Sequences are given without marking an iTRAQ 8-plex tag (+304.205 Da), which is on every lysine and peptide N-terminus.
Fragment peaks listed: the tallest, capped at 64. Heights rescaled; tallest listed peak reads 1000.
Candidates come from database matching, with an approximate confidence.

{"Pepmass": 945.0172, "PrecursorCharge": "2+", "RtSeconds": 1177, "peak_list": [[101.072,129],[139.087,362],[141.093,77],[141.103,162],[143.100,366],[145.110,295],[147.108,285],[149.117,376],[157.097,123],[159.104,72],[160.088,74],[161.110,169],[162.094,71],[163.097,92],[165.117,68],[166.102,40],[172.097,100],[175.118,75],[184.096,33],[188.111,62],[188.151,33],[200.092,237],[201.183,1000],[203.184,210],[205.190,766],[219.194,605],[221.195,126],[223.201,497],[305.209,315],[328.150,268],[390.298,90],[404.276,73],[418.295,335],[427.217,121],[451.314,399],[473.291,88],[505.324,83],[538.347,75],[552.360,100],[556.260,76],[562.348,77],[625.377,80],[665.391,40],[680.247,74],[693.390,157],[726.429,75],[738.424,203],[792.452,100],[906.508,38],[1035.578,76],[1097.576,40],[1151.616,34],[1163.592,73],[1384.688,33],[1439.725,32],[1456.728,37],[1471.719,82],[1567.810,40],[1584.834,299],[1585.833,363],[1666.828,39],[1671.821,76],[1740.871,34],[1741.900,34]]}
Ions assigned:
m/z 101.072: Imm-Q
m/z 305.209: cleaved tag
m/z 390.298: a1
m/z 418.295: b1
m/z 451.314: y1
m/z 505.324: b2
m/z 538.347: y2
m/z 562.348: b3
m/z 625.377: y3
m/z 665.391: a4
m/z 693.390: b4
m/z 726.429: y4
m/z 792.452: b5
m/z 906.508: b6
m/z 1097.576: y7
m/z 1163.592: b8
m/z 1384.688: y10
m/z 1471.719: y11
Best candidate: ISGMVNEQTSSK (very high)
PTMs: only the fixed ones | Intensity explained: 21% | Cleavages seen: 10 of 11 | Protein match: Dmx-like 2 (A0A3Q1G2Q7) | Protein positions: 1133-1144 | Protein's organism: Acanthochromis polyacanthus | Precursor neutral mass: 1888.020 Da | Order taken from the database: E7-Q8

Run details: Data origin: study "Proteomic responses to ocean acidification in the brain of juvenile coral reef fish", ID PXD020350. The sample was obtained from Acanthochromis polyacanthus. Experimental condition: material: whole brain; time: juvenile, 5 weeks old; extract: protein, tryptic peptides, SCX fractionated; mixed channels: control and elevated CO2 (short-term, long-term, inter-generational) for sensitive and tolerant parental phenotypes. The digesting enzyme was trypsin. The mass spectrometer used for acquisition was Q Exactive HF.